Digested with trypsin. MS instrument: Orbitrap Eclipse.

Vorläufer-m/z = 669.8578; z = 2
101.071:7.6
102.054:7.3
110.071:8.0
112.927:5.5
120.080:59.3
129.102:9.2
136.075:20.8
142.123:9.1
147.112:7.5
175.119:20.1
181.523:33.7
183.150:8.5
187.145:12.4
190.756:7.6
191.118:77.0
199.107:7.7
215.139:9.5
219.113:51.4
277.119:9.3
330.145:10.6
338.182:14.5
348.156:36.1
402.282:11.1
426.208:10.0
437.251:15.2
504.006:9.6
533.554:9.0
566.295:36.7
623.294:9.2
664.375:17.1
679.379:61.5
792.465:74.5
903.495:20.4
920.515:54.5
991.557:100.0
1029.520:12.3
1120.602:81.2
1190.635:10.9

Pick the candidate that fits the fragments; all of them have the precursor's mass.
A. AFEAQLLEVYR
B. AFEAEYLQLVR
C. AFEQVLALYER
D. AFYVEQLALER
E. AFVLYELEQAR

Best fit: A

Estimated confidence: confident, 99%
Identified fragments: y1 +R = 175.119 | y2 +Y = 338.182 | y3 +V = 437.251 | y4 +E = 566.295 | y5 +L = 679.379 | y6 +L = 792.465 | y7 +Q = 920.515 | y8 +A = 991.557 | y9 +E = 1120.602 | b2 +AF = 219.113 | b3 +E = 348.156 | y7-NH3 = 903.495 | b3-H2O = 330.145 | a2 = 191.118 | int(FE) = 277.119 | Imm-Q = 101.071 | Imm-E = 102.054 | Imm-F = 120.080 | Imm-Y = 136.075